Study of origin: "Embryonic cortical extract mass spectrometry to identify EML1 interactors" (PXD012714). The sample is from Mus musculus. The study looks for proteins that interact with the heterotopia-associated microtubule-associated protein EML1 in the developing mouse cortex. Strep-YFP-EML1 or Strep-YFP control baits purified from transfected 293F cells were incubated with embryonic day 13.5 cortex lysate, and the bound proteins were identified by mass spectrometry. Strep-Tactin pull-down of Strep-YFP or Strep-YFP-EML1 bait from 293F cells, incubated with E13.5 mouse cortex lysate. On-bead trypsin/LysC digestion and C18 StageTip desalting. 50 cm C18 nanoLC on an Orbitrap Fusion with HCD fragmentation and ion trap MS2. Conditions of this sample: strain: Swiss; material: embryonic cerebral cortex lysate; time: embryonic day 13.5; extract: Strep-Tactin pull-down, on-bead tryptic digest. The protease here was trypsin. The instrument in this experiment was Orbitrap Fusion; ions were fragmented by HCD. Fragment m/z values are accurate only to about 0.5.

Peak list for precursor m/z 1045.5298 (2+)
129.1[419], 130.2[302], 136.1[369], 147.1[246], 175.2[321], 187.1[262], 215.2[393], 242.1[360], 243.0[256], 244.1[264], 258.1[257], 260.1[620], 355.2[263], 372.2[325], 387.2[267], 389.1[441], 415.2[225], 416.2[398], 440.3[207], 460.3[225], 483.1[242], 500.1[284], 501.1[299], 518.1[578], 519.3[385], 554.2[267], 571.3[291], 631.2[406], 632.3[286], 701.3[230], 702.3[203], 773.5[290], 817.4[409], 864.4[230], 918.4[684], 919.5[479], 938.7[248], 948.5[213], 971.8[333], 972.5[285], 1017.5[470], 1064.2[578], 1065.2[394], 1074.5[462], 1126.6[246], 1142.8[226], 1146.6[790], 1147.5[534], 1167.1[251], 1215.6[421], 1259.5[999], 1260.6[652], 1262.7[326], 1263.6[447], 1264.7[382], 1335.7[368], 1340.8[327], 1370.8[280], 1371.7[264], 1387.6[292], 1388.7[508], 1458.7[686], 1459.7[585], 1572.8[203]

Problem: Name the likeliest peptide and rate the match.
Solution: DAIRSM(+15.99)LEAQQEALEELK
How sure: 0.98

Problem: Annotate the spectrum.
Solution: y1-H2O+ at 129.1, y1+ at 147.1, b2+ at 187.1, y2-H2O+ at 242.1, y2+ at 260.1, y3+ at 389.1, y4-H2O+ at 500.1, y4-NH3+ at 501.1, y4+ at 518.1, y5+ at 631.2, y12++ at 701.3, y6+ at 702.3, b17++ at 972.5, b11+ at 1259.5, b11+ M+1 at 1260.6, b12+ at 1388.7

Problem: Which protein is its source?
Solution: Large ribosomal subunit protein mL40 (Mrpl40, Q9Z2Q5), residues 134 to 151.

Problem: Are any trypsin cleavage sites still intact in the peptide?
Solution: The count is 1, after R4.

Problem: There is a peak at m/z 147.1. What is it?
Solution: m/z 147.1, ion y1+, the last residue (K), charge 1+.

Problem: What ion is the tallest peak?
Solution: The annotation at m/z 1259.5 is b11+, which stands for the first 11 residues (DAIRSMLEAQQ), charge 1+.